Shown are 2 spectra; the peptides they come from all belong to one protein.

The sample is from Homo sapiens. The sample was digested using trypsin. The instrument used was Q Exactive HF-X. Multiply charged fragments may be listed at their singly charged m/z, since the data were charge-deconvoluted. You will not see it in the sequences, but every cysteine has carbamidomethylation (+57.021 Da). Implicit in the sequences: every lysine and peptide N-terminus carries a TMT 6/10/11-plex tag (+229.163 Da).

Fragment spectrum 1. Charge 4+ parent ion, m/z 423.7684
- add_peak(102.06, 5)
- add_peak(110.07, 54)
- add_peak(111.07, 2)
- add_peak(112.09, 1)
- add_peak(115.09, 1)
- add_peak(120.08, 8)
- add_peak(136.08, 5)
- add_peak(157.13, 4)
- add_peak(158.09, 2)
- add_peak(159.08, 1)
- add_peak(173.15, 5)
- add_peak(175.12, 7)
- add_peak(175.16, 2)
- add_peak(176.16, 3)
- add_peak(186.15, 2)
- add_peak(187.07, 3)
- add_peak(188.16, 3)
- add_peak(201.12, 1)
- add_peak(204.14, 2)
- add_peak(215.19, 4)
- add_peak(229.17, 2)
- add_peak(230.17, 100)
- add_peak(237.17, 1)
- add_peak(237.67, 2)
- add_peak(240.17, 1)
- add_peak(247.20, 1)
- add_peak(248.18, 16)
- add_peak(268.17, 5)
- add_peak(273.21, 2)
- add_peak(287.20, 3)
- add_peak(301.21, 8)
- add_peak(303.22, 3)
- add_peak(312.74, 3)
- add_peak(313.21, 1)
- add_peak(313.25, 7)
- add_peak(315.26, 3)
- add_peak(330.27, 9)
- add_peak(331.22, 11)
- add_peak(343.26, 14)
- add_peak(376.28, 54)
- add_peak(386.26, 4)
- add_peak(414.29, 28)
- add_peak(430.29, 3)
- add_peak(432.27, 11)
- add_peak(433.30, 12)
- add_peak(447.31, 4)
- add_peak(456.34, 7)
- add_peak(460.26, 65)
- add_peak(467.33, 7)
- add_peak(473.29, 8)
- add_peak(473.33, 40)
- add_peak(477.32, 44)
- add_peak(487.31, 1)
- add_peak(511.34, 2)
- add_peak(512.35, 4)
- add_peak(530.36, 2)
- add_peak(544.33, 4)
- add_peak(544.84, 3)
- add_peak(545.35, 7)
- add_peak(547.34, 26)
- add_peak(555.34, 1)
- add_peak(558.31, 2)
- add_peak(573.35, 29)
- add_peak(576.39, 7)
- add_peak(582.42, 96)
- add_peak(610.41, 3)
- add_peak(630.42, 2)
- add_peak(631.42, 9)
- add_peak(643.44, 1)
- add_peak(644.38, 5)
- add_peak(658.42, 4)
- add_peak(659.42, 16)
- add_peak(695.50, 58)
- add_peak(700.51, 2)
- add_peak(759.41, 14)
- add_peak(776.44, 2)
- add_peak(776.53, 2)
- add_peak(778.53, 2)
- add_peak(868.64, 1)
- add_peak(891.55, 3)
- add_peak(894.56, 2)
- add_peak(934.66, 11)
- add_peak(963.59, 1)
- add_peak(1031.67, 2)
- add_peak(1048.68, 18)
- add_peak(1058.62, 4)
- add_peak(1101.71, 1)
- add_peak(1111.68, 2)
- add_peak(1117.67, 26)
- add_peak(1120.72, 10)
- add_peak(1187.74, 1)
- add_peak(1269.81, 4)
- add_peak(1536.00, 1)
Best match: TELADKVTK - 99%
Fragment annotation: 102.06 immonium E; 230.17 cleaved tag; 303.22 a1; 331.22 b1; 376.28 y1; 432.27 a2; 460.26 b2; 467.33 y4++; 477.32 y2; 544.33 int(ADK); 545.35 a3; 555.34 b3-H2O; 573.35 b3; 576.39 y3; 644.38 b4; 759.41 b5; 1048.68 y5; 1101.71 y6-H2O

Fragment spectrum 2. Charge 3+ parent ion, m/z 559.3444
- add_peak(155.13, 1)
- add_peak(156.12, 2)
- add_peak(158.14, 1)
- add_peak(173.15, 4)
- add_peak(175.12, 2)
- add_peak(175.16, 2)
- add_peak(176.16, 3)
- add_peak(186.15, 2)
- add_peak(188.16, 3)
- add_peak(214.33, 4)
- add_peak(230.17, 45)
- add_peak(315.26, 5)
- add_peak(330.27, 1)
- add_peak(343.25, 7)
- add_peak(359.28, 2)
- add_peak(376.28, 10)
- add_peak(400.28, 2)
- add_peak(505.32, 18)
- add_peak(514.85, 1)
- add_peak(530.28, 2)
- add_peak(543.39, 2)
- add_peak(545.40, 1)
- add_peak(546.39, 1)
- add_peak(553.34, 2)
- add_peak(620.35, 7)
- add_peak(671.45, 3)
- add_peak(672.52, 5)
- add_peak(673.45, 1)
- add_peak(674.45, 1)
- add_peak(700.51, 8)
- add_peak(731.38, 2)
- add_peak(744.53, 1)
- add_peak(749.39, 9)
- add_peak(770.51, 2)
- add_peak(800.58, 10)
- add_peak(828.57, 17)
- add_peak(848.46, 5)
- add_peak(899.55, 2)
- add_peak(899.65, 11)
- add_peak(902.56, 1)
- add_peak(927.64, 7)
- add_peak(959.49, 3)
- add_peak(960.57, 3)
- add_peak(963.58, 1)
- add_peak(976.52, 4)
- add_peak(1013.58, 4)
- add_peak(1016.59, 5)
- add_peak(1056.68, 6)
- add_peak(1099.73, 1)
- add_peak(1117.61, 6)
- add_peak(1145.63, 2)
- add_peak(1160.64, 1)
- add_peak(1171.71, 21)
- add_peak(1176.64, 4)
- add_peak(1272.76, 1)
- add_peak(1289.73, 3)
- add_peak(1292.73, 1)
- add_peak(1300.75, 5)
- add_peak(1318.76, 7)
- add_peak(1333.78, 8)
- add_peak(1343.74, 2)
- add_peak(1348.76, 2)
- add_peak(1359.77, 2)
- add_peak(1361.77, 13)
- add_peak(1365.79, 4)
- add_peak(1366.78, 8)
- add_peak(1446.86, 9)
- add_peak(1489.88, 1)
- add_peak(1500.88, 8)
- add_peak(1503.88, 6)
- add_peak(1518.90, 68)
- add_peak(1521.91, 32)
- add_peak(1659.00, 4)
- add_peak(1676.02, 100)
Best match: LKQVEDEK - 99%
Fragment annotation: 230.17 cleaved tag; 315.26 a1; 343.25 b1; 376.28 y1; 505.32 y2; 553.34 p-H2O+++; 620.35 y3; 672.52 a2; 700.51 b2; 731.38 y4-H2O; 749.39 y4; 800.58 a3; 828.57 b3; 848.46 y5; 899.65 a4; 927.64 b4; 959.49 y6-NH3; 976.52 y6; 1056.68 b5; 1171.71 b6; 1272.76 a7; 1300.75 b7; 1333.78 y7; 1676.02 p

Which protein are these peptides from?
Myosin-9 (MYH9, P35579).